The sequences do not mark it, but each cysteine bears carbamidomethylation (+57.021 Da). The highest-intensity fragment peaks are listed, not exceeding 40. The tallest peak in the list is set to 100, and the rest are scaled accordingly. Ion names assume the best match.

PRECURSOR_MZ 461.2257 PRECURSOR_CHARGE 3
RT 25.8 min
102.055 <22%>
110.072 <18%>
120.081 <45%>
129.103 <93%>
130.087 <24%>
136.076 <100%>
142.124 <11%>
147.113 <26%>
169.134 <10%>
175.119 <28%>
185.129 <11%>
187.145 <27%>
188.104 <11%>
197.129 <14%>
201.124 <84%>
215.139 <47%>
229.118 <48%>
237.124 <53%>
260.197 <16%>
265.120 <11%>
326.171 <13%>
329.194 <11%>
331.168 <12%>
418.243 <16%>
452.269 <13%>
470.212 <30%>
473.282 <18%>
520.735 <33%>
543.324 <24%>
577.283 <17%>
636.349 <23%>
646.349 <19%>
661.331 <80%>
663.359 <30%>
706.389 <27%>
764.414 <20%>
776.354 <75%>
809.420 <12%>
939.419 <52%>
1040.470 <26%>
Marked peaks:
| m/z | ion |
|---|---|
| 102.055 | immonium E |
| 129.103 | y1-H2O |
| 130.087 | y1-NH3 |
| 136.076 | immonium Y |
| 147.113 | y1 |
| 187.145 | internal LT-CO |
| 197.129 | internal LT-H2O |
| 201.124 | a2 |
| 215.139 | internal LT |
| 229.118 | b2 |
| 237.124 | internal TY-CO |
| 265.120 | internal TY |
| 331.168 | y6++ |
| 418.243 | y3 |
| 470.212 | y8++ |
| 520.735 | y9++ |
| 577.283 | y10++ |
| 661.331 | y6 |
| 776.354 | y7 |
| 939.419 | y8 |
| 1040.470 | y9 |
Rank 1: VELTYDGADRDK
Reliability: almost certain, 99%
Runners-up: nothing close
PTMs: none
Formula: C58H92N16O23
Precursor error: +2.3 ppm
Share of listed intensity explained: 71%
Source protein: Dienelactone hydrolase family protein (DM43_5866, A0AA88Z6N1)
Order taken from the database: V1-E2, G7-D9, R10-D11

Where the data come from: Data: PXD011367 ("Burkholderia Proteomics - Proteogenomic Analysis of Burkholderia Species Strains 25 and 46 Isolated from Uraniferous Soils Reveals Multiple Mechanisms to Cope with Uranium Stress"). Sample: Burkholderia sp. H5.7(2011). Two Burkholderia strains isolated from uranium-contaminated soil were grown in microcosms with or without uranyl nitrate to study how they cope with uranium stress. Cell proteomes from treated and untreated cultures at day 1, the time of maximum uranium depletion, were compared by label-free shotgun proteomics alongside genome sequencing. Protease: trypsin. Instrument of acquisition: Q Exactive.